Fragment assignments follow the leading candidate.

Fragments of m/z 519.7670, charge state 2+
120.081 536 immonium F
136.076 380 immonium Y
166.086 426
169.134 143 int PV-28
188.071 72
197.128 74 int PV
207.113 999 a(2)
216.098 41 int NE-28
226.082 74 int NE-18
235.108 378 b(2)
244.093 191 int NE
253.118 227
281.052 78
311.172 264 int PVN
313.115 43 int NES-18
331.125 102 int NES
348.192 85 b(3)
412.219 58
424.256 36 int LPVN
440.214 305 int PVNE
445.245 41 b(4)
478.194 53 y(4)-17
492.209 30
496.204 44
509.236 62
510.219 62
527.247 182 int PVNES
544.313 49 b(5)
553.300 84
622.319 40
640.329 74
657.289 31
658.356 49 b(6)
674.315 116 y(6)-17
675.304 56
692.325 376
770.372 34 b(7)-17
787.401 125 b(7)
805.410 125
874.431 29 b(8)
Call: AYLPVNESF-[Amidated] 0.99
Modifications: amidation on the C-terminus; Monoisotopic mass: 1037.5182 Da; Mass error: +1.2 ppm; Source protein: Elongation factor 2 (EEF2, P13639); Residues: 786-794; Taxon: Homo sapiens; Measured neutral mass: 1037.519 Da

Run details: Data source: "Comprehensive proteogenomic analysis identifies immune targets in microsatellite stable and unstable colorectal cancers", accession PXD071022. Species of origin: Homo sapiens. Sample details: material: primary tumor tissue (sigmoid colon); clinical group: colon adenocarcinoma; extract: HLA class I peptides (W6/32 immunoprecipitation). Enzyme field: none; sample not digested. The spectra were recorded on Orbitrap Ascend.